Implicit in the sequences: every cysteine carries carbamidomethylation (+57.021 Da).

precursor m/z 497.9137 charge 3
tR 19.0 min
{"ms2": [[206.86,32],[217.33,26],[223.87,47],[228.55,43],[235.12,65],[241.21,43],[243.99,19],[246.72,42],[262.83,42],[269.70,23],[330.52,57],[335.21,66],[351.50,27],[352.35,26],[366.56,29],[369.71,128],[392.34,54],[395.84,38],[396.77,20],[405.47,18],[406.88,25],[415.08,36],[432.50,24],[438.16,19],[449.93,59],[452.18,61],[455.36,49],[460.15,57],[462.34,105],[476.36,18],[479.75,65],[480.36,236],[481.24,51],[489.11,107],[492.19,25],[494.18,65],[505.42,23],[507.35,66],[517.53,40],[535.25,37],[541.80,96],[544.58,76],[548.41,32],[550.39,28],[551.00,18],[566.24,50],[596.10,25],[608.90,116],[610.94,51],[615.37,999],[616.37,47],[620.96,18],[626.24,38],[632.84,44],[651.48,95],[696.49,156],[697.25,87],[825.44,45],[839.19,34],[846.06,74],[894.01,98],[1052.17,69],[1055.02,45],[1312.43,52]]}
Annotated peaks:
y4²⁺ 246.72
y8²⁺ 507.35
y10²⁺ +ES 615.37
y11²⁺ +Y 696.49
y9-H2O²⁺ 541.80
a2 235.12
Call: VYESTEKYSVMR (prob. 95%)
Modified residues: none
Molecular formula: C65H102N16O22S
Share of listed intensity explained: 32%
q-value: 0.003
Protein match: GTPase Der (der, A0A2T5ILJ8)
Order not shown by the fragments: E3-S4, T5-Y8, S9-R12

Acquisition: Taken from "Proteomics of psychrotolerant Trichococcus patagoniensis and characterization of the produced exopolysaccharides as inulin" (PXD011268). Species: Trichococcus patagoniensis. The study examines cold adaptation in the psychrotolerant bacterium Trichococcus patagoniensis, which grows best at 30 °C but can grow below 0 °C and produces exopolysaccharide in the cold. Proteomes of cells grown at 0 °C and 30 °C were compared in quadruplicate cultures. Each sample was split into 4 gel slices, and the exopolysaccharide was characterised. Recorded for this sample: strain: DSM 18806T; material: cells; treatment: growth at 30 °C; extract: French press lysate, in-gel tryptic digest; fraction: gel slice b. The protein sample was treated with trypsin for digestion. Mass spectrometer LTQ Orbitrap, fragmentation CID. Fragment masses are of low resolution, good to about 0.5 m/z.